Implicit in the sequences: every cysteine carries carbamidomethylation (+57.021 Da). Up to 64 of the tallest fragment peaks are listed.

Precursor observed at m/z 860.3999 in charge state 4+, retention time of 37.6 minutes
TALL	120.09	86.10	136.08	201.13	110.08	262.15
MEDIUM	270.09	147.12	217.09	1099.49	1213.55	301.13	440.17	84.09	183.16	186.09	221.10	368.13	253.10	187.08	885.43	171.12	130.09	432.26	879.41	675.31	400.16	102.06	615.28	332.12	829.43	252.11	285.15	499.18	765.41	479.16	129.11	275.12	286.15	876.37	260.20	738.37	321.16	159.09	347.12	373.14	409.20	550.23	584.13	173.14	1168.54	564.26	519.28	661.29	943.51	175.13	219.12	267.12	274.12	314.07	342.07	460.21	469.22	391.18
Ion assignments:
- y2, 262.15
- y5, 519.28
- y7, 765.41
- b2, 201.13
- b8, 879.41
- b10, 1099.49
- b11, 1213.55
- b15(2+), 876.37
- y1-NH3, 130.09
Matches: {"VTHPISEDYGNVFEYGM[Oxidation]IYQNLSVFSGLDK": "90%"}
PTMs: oxidation on M17
Chemical formula: C156H228N36O50S
Precursor mass error: -12.2 ppm
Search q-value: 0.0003
Neutral mass: 3437.570 Da

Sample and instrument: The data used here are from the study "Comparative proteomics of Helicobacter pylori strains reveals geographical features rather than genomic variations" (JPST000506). Protein cleavage by trypsin.